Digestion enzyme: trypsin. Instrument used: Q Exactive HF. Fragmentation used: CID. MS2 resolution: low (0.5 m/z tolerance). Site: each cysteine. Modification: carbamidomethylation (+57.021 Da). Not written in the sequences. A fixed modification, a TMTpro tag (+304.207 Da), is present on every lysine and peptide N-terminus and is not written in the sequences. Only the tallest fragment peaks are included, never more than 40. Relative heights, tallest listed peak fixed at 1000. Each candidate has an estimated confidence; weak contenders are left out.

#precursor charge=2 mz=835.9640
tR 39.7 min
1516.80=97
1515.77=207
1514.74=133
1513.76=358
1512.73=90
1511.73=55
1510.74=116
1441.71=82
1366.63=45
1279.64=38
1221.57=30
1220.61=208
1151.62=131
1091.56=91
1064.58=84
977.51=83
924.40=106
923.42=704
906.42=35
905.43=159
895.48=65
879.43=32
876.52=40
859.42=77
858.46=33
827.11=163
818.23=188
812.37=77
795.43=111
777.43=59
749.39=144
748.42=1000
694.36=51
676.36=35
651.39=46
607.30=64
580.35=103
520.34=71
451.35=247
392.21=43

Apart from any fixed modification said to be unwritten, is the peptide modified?
No modification to report.

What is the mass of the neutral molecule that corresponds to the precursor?
In daltons, 1669.913, from (m/z − 1.00728) × 2.

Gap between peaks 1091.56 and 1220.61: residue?
The difference is 129.05, which corresponds to glutamate (E), residue mass 129.04.

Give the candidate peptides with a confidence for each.
SQSSTQPAEK
Conf.: secure, 99%

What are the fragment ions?
m/z 451.35: y1
m/z 580.35: y2
m/z 651.39: y3
m/z 748.42: y4
m/z 876.52: y5
m/z 977.51: y6
m/z 1064.58: y7
m/z 1151.62: y8
m/z 1279.64: y9
m/z 392.21: b1
m/z 520.34: b2
m/z 607.30: b3
m/z 694.36: b4
m/z 795.43: b5
m/z 923.42: b6
m/z 1091.56: b8
m/z 1220.61: b9
m/z 858.46: y5-H2O
m/z 859.42: y5-NH3
m/z 676.36: b4-H2O
m/z 777.43: b5-H2O
m/z 905.43: b6-H2O
m/z 895.48: a6
m/z 827.11: precursor-H2O²⁺
m/z 749.39: y4+i
m/z 924.40: b6+i
m/z 1221.57: b9+i

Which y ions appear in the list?
y1, y2, y3, y4, y5, y6, y7, y8 and y9.

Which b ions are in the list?
b1, b2, b3, b4, b5, b6, b8 and b9.

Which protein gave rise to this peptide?
Serine/threonine-protein phosphatase 1 regulatory subunit 10 (PPP1R10, Q96QC0), residues 146 to 155.

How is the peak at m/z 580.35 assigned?
At m/z 580.35 the ion is y2, which denotes the last 2 residues (EK), charge 1+.